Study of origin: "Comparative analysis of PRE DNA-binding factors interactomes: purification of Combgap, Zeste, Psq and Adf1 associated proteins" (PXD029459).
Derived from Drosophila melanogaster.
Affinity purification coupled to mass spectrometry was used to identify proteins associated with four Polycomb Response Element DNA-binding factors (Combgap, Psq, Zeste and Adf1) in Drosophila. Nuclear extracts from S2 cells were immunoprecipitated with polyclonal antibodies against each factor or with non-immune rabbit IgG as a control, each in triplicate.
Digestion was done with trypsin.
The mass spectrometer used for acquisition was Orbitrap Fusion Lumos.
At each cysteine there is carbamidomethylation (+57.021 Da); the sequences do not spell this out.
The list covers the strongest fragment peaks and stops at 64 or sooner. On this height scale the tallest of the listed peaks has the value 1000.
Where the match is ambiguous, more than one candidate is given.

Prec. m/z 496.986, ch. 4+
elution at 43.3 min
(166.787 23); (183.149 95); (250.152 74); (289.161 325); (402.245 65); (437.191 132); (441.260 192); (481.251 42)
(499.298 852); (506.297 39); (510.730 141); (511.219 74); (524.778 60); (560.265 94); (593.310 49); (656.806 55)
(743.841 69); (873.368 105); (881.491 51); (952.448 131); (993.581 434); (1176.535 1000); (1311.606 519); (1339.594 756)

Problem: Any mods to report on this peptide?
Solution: Yes. Mods: oxidation on M12.

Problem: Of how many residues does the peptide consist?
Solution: 17 amino acid residues.

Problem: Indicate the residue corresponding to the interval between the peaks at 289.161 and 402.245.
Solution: The residue matching the gap of 113.084 is leucine or isoleucine (L/I), residue mass 113.084.

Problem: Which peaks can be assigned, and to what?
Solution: 250.152 is y5++, 289.161 is y3, 402.245 is y4, 437.191 is b7++, 499.298 is y5, 510.730 is b8++, 560.265 is b9++, 873.368 is b7, 1176.535 is b10, 1311.606 is a11, 1339.594 is b11

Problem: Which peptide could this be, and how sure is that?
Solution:
1) KDDDVYHFVGYM(ox)PIGGR	0.99

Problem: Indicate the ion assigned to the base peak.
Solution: That peak, m/z 1176.535, is b10: the first 10 residues (KDDDVYHFVG), charge 1+.

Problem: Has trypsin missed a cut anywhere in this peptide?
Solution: 1 missed, following K1.

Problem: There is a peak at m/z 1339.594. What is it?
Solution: The peak at m/z 1339.594 belongs to b11, i.e. the first 11 residues (KDDDVYHFVGY), charge 1+.

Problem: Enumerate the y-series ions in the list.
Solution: y3, y4 and y5.